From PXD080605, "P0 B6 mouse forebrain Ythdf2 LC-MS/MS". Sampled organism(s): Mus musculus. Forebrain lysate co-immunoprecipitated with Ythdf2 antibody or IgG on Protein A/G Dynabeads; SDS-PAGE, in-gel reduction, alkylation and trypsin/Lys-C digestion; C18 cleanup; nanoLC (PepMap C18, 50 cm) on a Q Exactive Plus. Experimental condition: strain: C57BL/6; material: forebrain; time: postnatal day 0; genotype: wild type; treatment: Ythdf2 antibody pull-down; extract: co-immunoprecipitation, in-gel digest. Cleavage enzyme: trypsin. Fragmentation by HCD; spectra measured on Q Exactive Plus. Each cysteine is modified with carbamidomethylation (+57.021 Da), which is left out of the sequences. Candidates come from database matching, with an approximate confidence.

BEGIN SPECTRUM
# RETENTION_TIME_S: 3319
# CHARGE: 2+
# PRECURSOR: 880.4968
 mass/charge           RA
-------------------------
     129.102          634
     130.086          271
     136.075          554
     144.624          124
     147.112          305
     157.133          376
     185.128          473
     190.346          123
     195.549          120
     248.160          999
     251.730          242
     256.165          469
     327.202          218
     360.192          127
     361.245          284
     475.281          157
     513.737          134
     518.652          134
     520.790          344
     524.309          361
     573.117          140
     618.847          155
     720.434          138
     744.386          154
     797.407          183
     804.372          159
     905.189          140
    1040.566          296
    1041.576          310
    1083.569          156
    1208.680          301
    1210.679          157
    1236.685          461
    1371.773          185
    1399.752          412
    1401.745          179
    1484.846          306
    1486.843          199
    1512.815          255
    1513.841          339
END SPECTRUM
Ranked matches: {"AIAIAGRINCPVYITK": 0.90}
Calculated mass: 1758.9815 Da; Precursor error: -1.4 ppm; Explained intensity: 63%; Bonds covered: 7 of 15; Source protein: Dihydropyrimidinase-related protein 1 (Crmp1, P97427); Position in protein: 239-254; Species: Mus musculus
Marked peaks: y1-H2O (129.102); y1-NH3 (130.086); immonium Y (136.075); y1 (147.112); a2 (157.133); b2 (185.128); y2 (248.160); b3 (256.165); internal PVY (360.192); y3 (361.245); b10²⁺ (520.790); y4 (524.309); b12²⁺ (618.847); y6 (720.434); b10 (1040.566); b10 iso1 (1041.576); b12 (1236.685); b13 (1399.752)